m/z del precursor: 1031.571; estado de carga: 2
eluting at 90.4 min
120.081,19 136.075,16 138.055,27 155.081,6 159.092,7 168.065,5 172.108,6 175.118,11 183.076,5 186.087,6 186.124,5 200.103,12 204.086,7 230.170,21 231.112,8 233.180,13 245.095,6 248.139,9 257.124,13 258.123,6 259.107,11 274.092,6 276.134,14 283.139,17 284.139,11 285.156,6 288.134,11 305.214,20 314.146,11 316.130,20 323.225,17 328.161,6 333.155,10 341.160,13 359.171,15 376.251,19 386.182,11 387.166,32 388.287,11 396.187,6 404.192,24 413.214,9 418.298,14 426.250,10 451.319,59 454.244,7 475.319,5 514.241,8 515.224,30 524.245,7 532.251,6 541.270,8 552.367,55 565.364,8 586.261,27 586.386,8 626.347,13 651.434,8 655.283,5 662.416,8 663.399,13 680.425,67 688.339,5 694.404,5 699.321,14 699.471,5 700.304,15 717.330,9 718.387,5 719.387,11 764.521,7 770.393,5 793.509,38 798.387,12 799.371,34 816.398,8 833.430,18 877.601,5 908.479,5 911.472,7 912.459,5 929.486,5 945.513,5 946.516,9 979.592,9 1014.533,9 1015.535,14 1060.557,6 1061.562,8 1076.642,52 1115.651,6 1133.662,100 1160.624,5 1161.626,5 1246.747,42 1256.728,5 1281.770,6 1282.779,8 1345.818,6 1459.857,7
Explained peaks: 120.081 -> imm. F; 155.081 -> int. GP; 159.092 -> imm. W; 172.108 -> int. AQ-CO; 186.087 -> int. AN; 200.103 -> int. AQ; 248.139 -> a2; 257.124 -> int. GAQ; 258.123 -> b2-H2O; 259.107 -> b2-NH3; 276.134 -> b2; 284.139 -> int. PW; 285.156 -> int. ANV; 305.214 -> intact tag; 314.146 -> int. QAN; 316.130 -> b3-NH3; 328.161 -> int. GAQA; 333.155 -> b3; 341.160 -> int. GPW; 386.182 -> b4-H2O; 387.166 -> b4-NH3; 404.192 -> b4; 413.214 -> int. QANV; 451.319 -> y1; 454.244 -> int. IGPW; 514.241 -> b5-H2O; 515.224 -> b5-NH3; 532.251 -> b5; 552.367 -> y2; 586.261 -> b6-NH3; 662.416 -> y3-H2O; 663.399 -> y3-NH3; 680.425 -> y3; 699.321 -> b7-H2O; 700.304 -> b7-NH3; 717.330 -> b7; 793.509 -> y4; 798.387 -> b8-H2O; 799.371 -> b8-NH3; 816.398 -> b8; 911.472 -> b9-H2O; 912.459 -> b9-NH3; 929.486 -> b9; 979.592 -> y5; 1076.642 -> y6; 1115.651 -> y7-H2O; 1133.662 -> y7; 1246.747 -> y8; 1345.818 -> y9; 1459.857 -> y10
Putative IDs:
* QFGAQANVIGPWIQTK(+304.21) (0.99)
PTMs: a TMTpro tag on K16
Matched intensity: 67%
Cleavages seen: 14 of 15
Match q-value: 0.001
Taxon: Homo sapiens
Order not fixed by the main ion series: Q1-F2

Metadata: Sample organism: Homo sapiens. The peptides come from proteins digested with trypsin. Instrument: Orbitrap Exploris 480, HCD.